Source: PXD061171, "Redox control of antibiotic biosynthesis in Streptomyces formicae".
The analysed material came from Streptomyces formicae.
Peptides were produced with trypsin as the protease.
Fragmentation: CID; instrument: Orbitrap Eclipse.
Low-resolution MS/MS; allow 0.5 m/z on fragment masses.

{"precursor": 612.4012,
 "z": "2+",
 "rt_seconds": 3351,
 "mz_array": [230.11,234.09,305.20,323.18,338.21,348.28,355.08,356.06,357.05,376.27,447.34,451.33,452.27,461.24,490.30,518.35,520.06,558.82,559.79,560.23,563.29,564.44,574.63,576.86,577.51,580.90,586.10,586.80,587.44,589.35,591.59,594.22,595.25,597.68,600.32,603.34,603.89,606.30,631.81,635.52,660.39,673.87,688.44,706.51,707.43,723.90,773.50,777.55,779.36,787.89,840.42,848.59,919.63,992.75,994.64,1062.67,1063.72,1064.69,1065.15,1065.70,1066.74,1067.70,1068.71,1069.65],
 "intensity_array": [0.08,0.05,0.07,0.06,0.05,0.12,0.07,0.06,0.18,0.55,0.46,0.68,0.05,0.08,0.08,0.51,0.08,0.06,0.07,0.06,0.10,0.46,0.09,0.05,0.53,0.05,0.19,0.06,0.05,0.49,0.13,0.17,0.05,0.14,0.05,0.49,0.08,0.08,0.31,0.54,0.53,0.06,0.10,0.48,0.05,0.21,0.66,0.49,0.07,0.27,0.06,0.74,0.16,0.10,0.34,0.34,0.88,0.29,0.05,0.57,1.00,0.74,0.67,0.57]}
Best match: (+304.21)-AAAAALK(+304.21) 99%
Modifications: a TMTpro tag on the N-terminus and a TMTpro tag on K7 | Formula: C43[13C]14H100N10[15N]4O14 | Mass error: -1.3 ppm | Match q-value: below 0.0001 | Residues whose order the peaks leave open: none
Assigned peaks: 451.33 (y1); 564.44 (y2); 635.52 (y3); 706.51 (y4); 777.55 (y5); 848.59 (y6); 376.27 (b1); 447.34 (b2); 518.35 (b3); 589.35 (b4); 660.39 (b5); 773.50 (b6); 688.44 (y4-H2O); 348.28 (a1); 490.30 (a3); 603.34 (precursor-H2O++); 452.27 (y1 M+1); 707.43 (y4 M+1)